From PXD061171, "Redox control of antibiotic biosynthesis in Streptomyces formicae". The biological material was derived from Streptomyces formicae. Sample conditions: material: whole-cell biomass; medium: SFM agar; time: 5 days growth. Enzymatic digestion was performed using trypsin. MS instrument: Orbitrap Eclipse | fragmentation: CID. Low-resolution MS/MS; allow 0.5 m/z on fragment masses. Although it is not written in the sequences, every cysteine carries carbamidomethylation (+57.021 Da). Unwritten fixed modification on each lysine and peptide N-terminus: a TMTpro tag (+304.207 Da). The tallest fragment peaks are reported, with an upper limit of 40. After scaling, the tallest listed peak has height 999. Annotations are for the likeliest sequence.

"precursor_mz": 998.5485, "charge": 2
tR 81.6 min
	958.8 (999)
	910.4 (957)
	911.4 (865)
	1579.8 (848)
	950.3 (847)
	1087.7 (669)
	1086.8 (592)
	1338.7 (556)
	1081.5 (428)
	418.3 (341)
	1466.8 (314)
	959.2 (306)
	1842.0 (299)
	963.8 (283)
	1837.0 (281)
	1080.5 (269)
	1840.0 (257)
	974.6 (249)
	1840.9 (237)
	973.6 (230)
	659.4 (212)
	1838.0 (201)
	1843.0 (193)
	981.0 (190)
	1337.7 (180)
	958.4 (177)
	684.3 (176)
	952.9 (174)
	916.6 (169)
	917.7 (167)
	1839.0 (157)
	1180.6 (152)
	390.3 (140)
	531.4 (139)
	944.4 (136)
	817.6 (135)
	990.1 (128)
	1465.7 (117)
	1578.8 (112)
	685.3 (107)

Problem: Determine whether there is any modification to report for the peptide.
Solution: No, nothing to report.

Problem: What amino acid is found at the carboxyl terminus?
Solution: Arginine, written R.

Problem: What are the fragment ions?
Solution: y6+ = 684.3; y8+ +PE = 910.4; y10+ +GI = 1080.5; y13+ +GTV = 1337.7; y14+ +Q = 1465.7; y15+ +L = 1578.8; b1+ +I = 418.3; b2+ +L = 531.4; b3+ +Q = 659.4; b5+ +GT = 817.6; b6+ +V = 916.6; b7+ +G = 973.6; b8+ +I = 1086.8; a1+ = 390.3

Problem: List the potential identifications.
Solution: ILQGTVGIPETGGMYR
Confidence: 98%

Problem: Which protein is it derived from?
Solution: Uncharacterized protein (KY5_6639c, A0A291QJF8), residues 89 to 104.